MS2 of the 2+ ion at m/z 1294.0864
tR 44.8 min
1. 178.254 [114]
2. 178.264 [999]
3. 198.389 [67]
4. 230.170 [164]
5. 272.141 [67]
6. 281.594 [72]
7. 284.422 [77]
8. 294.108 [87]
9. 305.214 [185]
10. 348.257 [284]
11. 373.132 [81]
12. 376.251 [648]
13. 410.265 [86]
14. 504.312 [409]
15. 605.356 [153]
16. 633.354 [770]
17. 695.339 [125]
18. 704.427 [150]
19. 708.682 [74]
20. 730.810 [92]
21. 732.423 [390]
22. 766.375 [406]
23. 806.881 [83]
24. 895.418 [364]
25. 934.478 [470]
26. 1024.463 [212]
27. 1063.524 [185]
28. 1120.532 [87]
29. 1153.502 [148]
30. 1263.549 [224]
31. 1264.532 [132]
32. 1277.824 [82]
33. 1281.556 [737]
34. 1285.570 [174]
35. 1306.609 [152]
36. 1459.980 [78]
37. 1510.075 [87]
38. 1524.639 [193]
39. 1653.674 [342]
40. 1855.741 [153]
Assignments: 305.214 tag ion | 348.257 a1 | 376.251 b1 | 504.312 b2 | 605.356 a3 | 633.354 b3 | 695.339 y5 | 704.427 a4 | 732.423 b4 | 766.375 y6 | 895.418 y7 | 934.478 b6 | 1024.463 y8 | 1063.524 b7 | 1120.532 b8 | 1153.502 y9 | 1263.549 y10-H2O | 1264.532 y10-NH3 | 1281.556 y10 | 1285.570 precursor-NH3(2+) | 1306.609 b10 | 1524.639 y13 | 1653.674 y14 | 1855.741 y16
Leading candidate: [TMTpro]-AQEVSDEGADQEEEAYLRED - 0.99
Mods: a TMTpro tag on the N-terminus | Formula: C100[13C]7H164N26[15N]2O46 | Calculated monoisotopic mass: 2586.1530 Da | Intensity explained: 75% | Cleavages seen: 13 of 19 | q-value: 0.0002 | Protein's organism: Mus musculus | Observed mass: 2586.158 Da | Order not fixed by the main ion series: S5-D6, A9-D10, Y16-D20

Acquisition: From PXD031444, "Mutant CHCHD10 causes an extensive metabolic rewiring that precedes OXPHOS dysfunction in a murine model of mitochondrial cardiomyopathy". The material is from Mus musculus. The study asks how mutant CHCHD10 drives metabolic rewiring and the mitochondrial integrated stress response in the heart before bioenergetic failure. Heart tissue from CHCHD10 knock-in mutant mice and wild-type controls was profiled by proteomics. Digested with trypsin. The measurements used Orbitrap Fusion Lumos as the mass spectrometer and HCD for fragmentation.